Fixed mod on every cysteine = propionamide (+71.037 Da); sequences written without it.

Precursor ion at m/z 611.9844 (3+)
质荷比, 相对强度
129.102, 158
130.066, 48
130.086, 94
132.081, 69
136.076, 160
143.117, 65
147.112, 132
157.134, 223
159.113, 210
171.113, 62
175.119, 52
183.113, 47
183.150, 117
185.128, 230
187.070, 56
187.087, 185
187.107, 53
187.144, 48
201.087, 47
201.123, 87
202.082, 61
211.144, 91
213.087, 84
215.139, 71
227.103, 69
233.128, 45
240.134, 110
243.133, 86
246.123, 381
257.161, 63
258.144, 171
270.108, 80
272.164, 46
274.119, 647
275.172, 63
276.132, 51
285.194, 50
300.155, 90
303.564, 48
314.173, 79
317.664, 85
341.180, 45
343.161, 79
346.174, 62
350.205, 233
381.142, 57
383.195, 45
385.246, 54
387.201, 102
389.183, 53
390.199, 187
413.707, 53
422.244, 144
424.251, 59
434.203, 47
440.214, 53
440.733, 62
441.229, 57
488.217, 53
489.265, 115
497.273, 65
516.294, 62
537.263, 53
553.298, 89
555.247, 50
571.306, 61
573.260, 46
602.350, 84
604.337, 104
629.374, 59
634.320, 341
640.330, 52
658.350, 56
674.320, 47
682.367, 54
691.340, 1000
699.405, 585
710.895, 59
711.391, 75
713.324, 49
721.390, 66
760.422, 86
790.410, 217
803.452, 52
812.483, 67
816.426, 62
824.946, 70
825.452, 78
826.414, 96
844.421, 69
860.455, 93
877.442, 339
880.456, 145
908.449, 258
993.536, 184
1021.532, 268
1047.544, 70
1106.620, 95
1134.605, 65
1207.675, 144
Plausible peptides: {"SWIEGLTGLSVGPDFQK": "99%"}
PTMs: none
Bonds covered: 12 of 16
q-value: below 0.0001
Organism: Bos taurus
Observed mass: 1832.931 Da
Fragment ions: 691.340 = y6, 274.119 = b2, 246.123 = a2, 634.320 = y5, 877.442 = y8, 790.410 = y7, 258.144 = y2-NH3, 129.102 = y1-H2O, 422.244 = y3, 147.112 = y1, 387.201 = b3, 826.414 = b8-H2O, 130.086 = y1-NH3, 300.155 = internal-IEG, 317.664 = y5(2+), 270.108 = internal-GPD, 1047.544 = y10, 844.421 = b8, 257.161 = y2-H2O, 275.172 = y2, 816.426 = a8, 346.174 = y6(2+), 385.246 = internal-LTGL, 488.217 = internal-PDFQ, 537.263 = y4, 674.320 = y6-NH3, 341.180 = internal-SVGP

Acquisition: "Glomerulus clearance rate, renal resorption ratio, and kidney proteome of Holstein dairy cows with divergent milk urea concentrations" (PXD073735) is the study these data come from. Sample species: Bos taurus. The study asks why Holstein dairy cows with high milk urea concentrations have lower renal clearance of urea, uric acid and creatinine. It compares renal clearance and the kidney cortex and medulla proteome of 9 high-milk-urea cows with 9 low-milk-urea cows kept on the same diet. The digesting enzyme was trypsin. Instrument | Q Exactive HF.